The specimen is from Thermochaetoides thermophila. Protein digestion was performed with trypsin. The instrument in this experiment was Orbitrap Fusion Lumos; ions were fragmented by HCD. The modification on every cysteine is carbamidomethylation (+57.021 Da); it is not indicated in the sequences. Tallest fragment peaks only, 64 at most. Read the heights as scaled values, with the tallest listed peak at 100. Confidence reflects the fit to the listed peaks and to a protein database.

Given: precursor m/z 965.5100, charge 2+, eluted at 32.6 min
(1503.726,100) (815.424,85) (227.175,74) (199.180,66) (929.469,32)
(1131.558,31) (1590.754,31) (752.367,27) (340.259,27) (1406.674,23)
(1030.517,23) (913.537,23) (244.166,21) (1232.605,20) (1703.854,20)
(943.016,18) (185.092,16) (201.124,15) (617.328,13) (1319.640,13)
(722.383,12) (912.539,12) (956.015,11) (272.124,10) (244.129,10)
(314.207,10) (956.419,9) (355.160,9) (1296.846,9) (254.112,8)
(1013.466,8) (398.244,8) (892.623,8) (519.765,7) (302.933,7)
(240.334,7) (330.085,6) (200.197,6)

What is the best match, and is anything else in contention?
IILSPSSTTTNPTSGQTPK (0.99)

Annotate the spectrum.
244.166 y2+ +PK
617.328 y6+
815.424 y8+ +PT
929.469 y9+ +N
1030.517 y10+ +T
1131.558 y11+ +T
1232.605 y12+ +T
1319.640 y13+ +S
1406.674 y14+ +S
1503.726 y15+ +P
752.367 y15++
1590.754 y16+ +S
1703.854 y17+ +L
227.175 b2+ +II
340.259 b3+ +L
199.180 a2+
185.092 internal-SP
201.124 internal-LS
254.112 internal-SPS-H2O
272.124 internal-SPS
314.207 internal-ILS

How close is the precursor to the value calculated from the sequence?
With a calculated m/z of 965.5100, the error comes to 0.0 ppm.

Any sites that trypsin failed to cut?
None.

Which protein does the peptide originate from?
Uncharacterized protein (CTHT_0060470, G0SF17, Chaetomium thermophilum), residues 373 to 391.